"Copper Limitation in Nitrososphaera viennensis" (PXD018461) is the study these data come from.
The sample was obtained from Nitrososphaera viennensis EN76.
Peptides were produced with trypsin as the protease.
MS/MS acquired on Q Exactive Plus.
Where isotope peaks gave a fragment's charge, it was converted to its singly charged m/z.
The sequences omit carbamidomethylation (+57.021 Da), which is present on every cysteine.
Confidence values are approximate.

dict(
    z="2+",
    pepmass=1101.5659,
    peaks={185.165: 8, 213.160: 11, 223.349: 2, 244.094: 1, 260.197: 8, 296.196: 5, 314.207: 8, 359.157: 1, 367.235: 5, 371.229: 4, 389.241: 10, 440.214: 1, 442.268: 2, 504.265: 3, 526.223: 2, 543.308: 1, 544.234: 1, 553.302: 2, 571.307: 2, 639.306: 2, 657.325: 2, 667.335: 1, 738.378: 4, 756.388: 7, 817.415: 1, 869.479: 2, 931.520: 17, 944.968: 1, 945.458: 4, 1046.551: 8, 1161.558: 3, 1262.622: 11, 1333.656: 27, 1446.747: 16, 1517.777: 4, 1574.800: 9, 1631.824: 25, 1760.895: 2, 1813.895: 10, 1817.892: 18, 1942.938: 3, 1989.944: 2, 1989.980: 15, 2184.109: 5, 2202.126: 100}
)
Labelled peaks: {"y2": 260.197, "y3": 389.241, "y4": 504.265, "y8": 931.520, "y9": 1046.551, "y11": 1262.622, "y12": 1333.656, "y12^2+": 667.335, "y13": 1446.747, "y14": 1517.777, "y15": 1574.800, "y16": 1631.824, "y18": 1817.892, "y19^2+": 944.968, "y20": 1989.980, "b2": 213.160, "b3": 314.207, "b5": 442.268, "b6": 571.307, "b9": 756.388, "b10": 869.479, "b19": 1813.895, "b20": 1942.938, "y3-H2O": 371.229, "b3-H2O": 296.196, "b4-H2O": 367.235, "b6-H2O": 553.302, "b9-H2O": 738.378, "a2": 185.165, "precursor": 2202.126, "internal-GEG": 244.094, "internal-TAGE": 359.157}
Leading candidate: VLTAGEGGAIATDDSRLADELK, 99%
PTMs: none
Monoisotopic mass: 2201.1176 Da
Precursor mass error: -0.1 ppm
Backbone bonds with an ion: 15 of 21
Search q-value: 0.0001
Source protein: Putative PLP-dependent glutamine-scyllo-inositol transaminase (NVIE_023850, A0A060HT36)
Protein positions: 186-207
Species: Nitrososphaera viennensis
Residues the ladder does not order: V1-L2, T12-D13, S15-A18, L21-K22